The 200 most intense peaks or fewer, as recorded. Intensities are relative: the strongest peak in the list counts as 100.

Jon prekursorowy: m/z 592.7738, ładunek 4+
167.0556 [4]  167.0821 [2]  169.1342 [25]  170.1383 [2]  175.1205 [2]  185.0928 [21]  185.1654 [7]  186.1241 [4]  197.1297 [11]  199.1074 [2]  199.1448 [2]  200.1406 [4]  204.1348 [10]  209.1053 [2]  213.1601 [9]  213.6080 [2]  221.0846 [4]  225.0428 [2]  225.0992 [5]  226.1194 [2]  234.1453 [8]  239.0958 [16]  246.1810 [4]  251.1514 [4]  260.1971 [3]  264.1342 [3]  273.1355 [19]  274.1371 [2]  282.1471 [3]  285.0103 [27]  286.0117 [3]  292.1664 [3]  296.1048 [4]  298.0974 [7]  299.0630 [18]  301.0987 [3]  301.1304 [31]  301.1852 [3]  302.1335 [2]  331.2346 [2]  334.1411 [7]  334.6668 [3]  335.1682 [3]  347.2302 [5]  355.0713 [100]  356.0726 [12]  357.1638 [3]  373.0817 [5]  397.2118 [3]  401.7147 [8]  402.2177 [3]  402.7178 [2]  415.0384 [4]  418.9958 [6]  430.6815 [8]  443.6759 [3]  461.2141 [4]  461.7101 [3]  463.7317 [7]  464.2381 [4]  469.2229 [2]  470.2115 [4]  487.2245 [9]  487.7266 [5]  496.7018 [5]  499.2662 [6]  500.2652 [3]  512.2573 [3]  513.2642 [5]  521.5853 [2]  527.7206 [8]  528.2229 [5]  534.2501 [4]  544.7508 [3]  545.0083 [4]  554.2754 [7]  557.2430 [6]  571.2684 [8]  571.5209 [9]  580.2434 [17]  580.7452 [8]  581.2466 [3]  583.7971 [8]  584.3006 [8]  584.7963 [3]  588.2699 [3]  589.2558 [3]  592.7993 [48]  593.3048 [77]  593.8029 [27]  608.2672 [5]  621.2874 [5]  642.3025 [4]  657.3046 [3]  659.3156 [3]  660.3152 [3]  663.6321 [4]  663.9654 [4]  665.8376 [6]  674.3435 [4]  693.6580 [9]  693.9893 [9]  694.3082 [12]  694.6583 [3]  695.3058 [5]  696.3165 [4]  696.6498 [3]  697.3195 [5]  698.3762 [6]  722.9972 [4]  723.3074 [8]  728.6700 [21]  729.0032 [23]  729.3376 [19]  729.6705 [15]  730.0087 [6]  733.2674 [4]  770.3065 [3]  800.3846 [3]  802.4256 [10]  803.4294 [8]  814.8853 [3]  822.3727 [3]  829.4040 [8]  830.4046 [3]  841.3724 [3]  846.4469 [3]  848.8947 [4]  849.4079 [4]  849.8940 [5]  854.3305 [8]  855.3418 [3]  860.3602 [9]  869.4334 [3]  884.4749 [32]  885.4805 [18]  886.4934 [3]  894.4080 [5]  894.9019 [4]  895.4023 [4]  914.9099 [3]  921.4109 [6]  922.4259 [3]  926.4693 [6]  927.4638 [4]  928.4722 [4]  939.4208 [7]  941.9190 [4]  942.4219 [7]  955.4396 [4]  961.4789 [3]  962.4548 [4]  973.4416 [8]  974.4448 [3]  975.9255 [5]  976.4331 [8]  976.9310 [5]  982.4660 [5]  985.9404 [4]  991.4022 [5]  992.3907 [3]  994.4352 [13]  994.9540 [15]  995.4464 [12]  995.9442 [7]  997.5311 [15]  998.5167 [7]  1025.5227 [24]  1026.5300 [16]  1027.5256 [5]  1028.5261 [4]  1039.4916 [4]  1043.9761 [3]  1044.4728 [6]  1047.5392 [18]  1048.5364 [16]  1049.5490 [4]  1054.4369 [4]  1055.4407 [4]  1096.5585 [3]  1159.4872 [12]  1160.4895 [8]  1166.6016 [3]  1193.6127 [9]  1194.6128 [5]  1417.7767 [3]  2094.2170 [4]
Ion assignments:
mz,ion
234.15,y2
397.21,y3
199.11,y3^2
557.24,y4
694.31,y5
854.33,y6
991.40,y7
1159.49,y9
580.24,y9^2
994.44,y17^2
1043.98,y18^2
728.67,y19^3
185.09,b2
282.15,b3
985.94,y17-NH3^2
167.08,b2-H2O
264.13,b3-H2O
588.27,precursor-H2O^4
580.75,y9^2 iso1
581.25,y9^2 iso2
695.31,y5 iso1
729.00,y19^3 iso1
729.34,y19^3 iso2
729.67,y19^3 iso3
1044.47,y18^2 iso1
1160.49,y9 iso1
Peptide matches:
1. SPPVC[Carbamidomethyl]AGRVEGVPAHC[Carbamidomethyl]HC[Carbamidomethyl]YKS	probable
PTMs: carbamidomethylation on C5, carbamidomethylation on C16 and carbamidomethylation on C18 | Molecular formula: C99H154N32O30S3 | Explained intensity: 16% | Bond coverage: 10 of 20 | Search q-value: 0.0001 | Precursor neutral mass: 2367.066 Da | Order not fixed by the main ion series: S1-P2, C5-V12, P13-A14, K20-S21
Probably co-isolated: HYSVSTYTVK (2+), giving y2 246.18, b2 301.13, y3 347.23, y6 698.38, y8 884.47, b8 939.42, y9 1047.54

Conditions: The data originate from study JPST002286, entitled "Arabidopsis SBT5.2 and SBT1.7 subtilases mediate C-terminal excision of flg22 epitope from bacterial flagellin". Experimental condition: organism: Arabidopsis thaliana; strain: Columbia; material: submerged culture medium; genotype: wild type; medium: B5 liquid medium with 1% sucrose; extract: Lys-C/trypsin digest. Protein cleavage by trypsin. MS2 spectra: HCD, acquired on Q Exactive.